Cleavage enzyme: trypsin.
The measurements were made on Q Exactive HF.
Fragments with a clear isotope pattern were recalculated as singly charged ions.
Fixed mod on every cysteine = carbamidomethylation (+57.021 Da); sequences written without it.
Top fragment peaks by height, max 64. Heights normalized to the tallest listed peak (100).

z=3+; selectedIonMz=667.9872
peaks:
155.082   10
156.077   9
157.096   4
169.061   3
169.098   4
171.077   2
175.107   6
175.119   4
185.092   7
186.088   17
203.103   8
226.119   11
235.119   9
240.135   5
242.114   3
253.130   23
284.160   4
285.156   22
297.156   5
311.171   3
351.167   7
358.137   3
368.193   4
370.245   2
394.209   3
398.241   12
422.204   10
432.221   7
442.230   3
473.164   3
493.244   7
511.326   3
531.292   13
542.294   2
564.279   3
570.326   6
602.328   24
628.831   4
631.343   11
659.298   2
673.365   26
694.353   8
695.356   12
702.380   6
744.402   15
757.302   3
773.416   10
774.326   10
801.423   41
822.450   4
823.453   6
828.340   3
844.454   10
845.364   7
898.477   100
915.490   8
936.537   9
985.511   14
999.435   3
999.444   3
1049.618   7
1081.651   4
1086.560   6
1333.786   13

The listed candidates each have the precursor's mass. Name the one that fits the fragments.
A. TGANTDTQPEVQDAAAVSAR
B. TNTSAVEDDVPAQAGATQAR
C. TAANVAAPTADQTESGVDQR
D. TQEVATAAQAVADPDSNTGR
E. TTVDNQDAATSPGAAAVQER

Which one? E, TTVDNQDAATSPGAAAVQER. b and y ion matches: 1 for A, 1 for B, 1 for C, 1 for D and 14 for E.

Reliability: confident, 99%
Marked peaks: 155.082 = int. PG; 175.107 = a2; 175.119 = y1; 185.092 = b2-H2O; 203.103 = b2; 226.119 = int. PGA; 242.114 = int. SPG; 284.160 = b3-H2O; 297.156 = int. PGAA; 358.137 = int. DNQ; 368.193 = int. PGAAA; 432.221 = y3; 473.164 = int. DNQD; 531.292 = y4; 602.328 = y5; 659.298 = b6; 673.365 = y6; 744.402 = y7; 757.302 = b7-NH3; 774.326 = b7; 801.423 = y8; 828.340 = b8-NH3; 845.364 = b8; 898.477 = y9; 985.511 = y10; 999.435 = b10-H2O; 1086.560 = y11